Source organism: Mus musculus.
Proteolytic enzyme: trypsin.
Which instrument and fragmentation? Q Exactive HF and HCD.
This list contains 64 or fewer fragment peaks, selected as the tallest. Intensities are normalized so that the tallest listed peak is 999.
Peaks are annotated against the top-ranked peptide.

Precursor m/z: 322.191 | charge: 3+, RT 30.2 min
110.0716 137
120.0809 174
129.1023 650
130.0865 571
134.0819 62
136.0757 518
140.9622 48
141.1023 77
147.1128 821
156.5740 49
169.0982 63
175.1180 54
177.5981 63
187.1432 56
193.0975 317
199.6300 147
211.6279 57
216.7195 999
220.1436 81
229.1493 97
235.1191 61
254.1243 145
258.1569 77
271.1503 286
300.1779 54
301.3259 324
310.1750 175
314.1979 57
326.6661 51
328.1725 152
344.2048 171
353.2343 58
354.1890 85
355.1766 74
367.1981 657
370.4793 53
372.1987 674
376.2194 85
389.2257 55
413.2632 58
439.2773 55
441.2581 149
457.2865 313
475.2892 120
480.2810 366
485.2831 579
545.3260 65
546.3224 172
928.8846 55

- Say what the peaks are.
  147.1128 y1; 310.1750 y2; 367.1981 y3; 480.2810 y4; 271.1503 b2; 372.1987 b3; 485.2831 b4; 129.1023 y1-H2O; 130.0865 y1-NH3; 254.1243 b2-NH3; 354.1890 b3-H2O; 177.5981 b3-H2O++; 344.2048 a3; 457.2865 a4; 258.1569 RT internal; 136.0757 Imm-Y

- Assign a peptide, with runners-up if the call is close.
  NRTILGYK [confident, 99%]

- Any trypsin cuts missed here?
  1, namely after R2.